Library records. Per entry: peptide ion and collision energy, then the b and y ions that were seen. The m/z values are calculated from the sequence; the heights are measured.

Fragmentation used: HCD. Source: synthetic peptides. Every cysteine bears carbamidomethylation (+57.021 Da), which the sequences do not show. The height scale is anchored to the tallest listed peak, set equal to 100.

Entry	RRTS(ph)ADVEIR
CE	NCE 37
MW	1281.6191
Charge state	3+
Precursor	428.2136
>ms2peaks
m/z 157.108, ab 11.0, label b2²⁺
m/z 175.119, ab 53.0, label y1
m/z 207.632, ab 7.0, label b3²⁺
m/z 258.661, ab 1.0, label y4²⁺
m/z 288.203, ab 100.0, label y2
m/z 291.131, ab 3.0, label b4²⁺
m/z 313.210, ab 2.0, label b2
m/z 384.163, ab 21.0, label b6²⁺
m/z 417.246, ab 46.0, label y3
m/z 433.698, ab 2.0, label b7²⁺
m/z 498.219, ab 2.0, label b8²⁺
m/z 516.314, ab 46.0, label y4
m/z 631.341, ab 21.0, label y5
m/z 702.378, ab 11.0, label y6
m/z 767.320, ab 1.0, label b6

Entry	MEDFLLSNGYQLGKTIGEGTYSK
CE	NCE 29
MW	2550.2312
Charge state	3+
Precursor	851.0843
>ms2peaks
m/z 147.113, ab 13.0, label y1
m/z 234.145, ab 9.0, label y2
m/z 261.090, ab 28.0, label b2
m/z 376.117, ab 47.0, label b3
m/z 397.208, ab 5.0, label y3
m/z 523.186, ab 13.0, label b4
m/z 555.277, ab 13.0, label y5
m/z 636.270, ab 10.0, label b5
m/z 741.341, ab 23.0, label y7
m/z 801.412, ab 18.0, label y15²⁺
m/z 854.425, ab 8.0, label y8
m/z 858.434, ab 27.0, label y16²⁺
m/z 901.950, ab 91.0, label y17²⁺
m/z 955.473, ab 15.0, label y9
m/z 958.492, ab 100.0, label y18²⁺
m/z 1015.034, ab 43.0, label y19²⁺
m/z 1088.568, ab 16.0, label y20²⁺
m/z 1140.589, ab 24.0, label y11
m/z 1146.081, ab 30.0, label y21²⁺
m/z 1210.603, ab 12.0, label y22²⁺
m/z 1253.674, ab 15.0, label y12

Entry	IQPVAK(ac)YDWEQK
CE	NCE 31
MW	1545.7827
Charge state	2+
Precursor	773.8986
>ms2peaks
m/z 147.113, ab 7.0, label y1
m/z 242.150, ab 55.0, label b2
m/z 275.171, ab 3.0, label y2
m/z 438.271, ab 18.0, label b4
m/z 555.267, ab 5.0, label y8²⁺
m/z 590.293, ab 19.0, label y4
m/z 653.327, ab 65.0, label y10²⁺
m/z 705.320, ab 11.0, label y5
m/z 868.384, ab 33.0, label y6
m/z 1038.489, ab 20.0, label y7
m/z 1109.526, ab 48.0, label y8
m/z 1208.595, ab 13.0, label y9
m/z 1305.647, ab 100.0, label y10

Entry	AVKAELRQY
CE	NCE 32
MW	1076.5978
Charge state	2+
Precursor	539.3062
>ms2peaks
m/z 171.113, ab 12.0, label b2
m/z 182.081, ab 3.0, label y1
m/z 299.208, ab 3.0, label b3
m/z 310.140, ab 2.0, label y2
m/z 370.245, ab 11.0, label b4
m/z 384.740, ab 1.0, label b7²⁺
m/z 448.769, ab 2.0, label b8²⁺
m/z 454.253, ab 100.0, label y7²⁺
m/z 466.241, ab 6.0, label y3
m/z 499.287, ab 2.0, label b5
m/z 503.788, ab 10.0, label y8²⁺
m/z 579.325, ab 18.0, label y4
m/z 708.367, ab 24.0, label y5
m/z 768.473, ab 1.0, label b7
m/z 779.405, ab 65.0, label y6
m/z 907.500, ab 31.0, label y7

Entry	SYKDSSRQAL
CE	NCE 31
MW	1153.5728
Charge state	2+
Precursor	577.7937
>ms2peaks
m/z 132.102, ab 3.0, label y1
m/z 251.103, ab 6.0, label b2
m/z 379.198, ab 2.0, label b3
m/z 452.746, ab 60.0, label y8²⁺
m/z 476.728, ab 3.0, label b8²⁺
m/z 487.299, ab 2.0, label y4
m/z 494.225, ab 8.0, label b4
m/z 512.246, ab 8.0, label b9²⁺
m/z 534.278, ab 10.0, label y9²⁺
m/z 574.331, ab 6.0, label y5
m/z 661.363, ab 37.0, label y6
m/z 776.390, ab 100.0, label y7
m/z 904.485, ab 52.0, label y8

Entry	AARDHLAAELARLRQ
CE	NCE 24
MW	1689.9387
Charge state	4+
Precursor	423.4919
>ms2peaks
m/z 276.138, ab 18.0, label b5²⁺
m/z 332.680, ab 22.0, label b6²⁺
m/z 368.198, ab 9.0, label b7²⁺
m/z 378.746, ab 4.0, label y6²⁺
m/z 380.900, ab 7.0, label y10³⁺
m/z 403.717, ab 2.0, label b8²⁺
m/z 414.210, ab 4.0, label b4
m/z 416.262, ab 1.0, label y3
m/z 426.586, ab 5.0, label y11³⁺
m/z 443.267, ab 4.0, label y7²⁺
m/z 468.238, ab 3.0, label b9²⁺
m/z 478.785, ab 33.0, label y8²⁺
m/z 514.304, ab 100.0, label y9²⁺
m/z 516.962, ab 2.0, label y13³⁺
m/z 524.780, ab 1.0, label b10²⁺
m/z 540.641, ab 4.0, label y14³⁺
m/z 551.268, ab 37.0, label b5
m/z 570.846, ab 22.0, label y10²⁺